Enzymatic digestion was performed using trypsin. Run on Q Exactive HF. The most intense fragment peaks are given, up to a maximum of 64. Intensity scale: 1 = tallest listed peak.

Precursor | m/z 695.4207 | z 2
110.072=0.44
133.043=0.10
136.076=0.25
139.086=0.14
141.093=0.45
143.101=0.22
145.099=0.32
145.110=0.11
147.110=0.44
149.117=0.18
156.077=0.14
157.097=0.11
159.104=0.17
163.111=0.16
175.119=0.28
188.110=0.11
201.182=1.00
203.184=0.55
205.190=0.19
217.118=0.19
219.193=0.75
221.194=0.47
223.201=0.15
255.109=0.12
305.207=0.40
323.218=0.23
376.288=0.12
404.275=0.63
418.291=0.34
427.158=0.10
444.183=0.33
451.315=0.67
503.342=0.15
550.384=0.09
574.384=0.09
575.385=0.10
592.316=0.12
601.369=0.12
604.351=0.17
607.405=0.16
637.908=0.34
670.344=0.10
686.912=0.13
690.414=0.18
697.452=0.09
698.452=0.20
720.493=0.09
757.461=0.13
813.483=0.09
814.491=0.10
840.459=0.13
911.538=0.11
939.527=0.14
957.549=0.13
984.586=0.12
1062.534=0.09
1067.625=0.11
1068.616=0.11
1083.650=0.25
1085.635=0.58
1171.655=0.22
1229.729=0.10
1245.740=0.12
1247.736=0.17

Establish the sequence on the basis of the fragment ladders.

With m/z 695.4207 and charge 2+, the precursor has a neutral mass of 1388.827 Da.

Start at 19.018 (water plus a proton) and follow the y series from the C-terminus:
y1 451.315: +432.297 = K(+304.21)
y2 550.384: +99.069 = V
y3 607.405: +57.021 = G
y4 720.493: +113.088 = L/I
Gap between the last y ion and the whole peptide (MH+): 669.34 = a stretch of undetermined residues

b series from the N-terminal end, starting value H+ (1.007):
b(n) 444.183: +443.176 = a stretch of undetermined residues
b(n) 670.344: +226.161 = maybe L/I + L/I
b(n) 840.459: +170.115 = maybe A + V, or G + L/I; order not shown
b(n) 939.527: +99.068 = V
Gap between the last b ion and the whole peptide (MH+, less water): 432.30 = K(+304.21)

Putting the steps together: <443.176><226.161>LGVK(itraq8). This is not a full sequence. L = Leu or Ile.

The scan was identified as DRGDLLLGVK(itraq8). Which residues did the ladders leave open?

The gap of 443.176 is DRGD, calculated 443.176.
The gap of 226.161 is LL, calculated 226.168.
Whole peptide: calculated 1388.829 Da, measured 1388.827.

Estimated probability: 99%
Marked peaks: 255.11 b2-NH3 | 427.16 b4-NH3 | 444.18 b4 | 451.32 y1 | 550.38 y2 | 607.41 y3 | 637.91 y9^2+ | 670.34 b6 | 686.91 precursor-NH3^2+ | 720.49 y4 | 840.46 b8 | 939.53 b9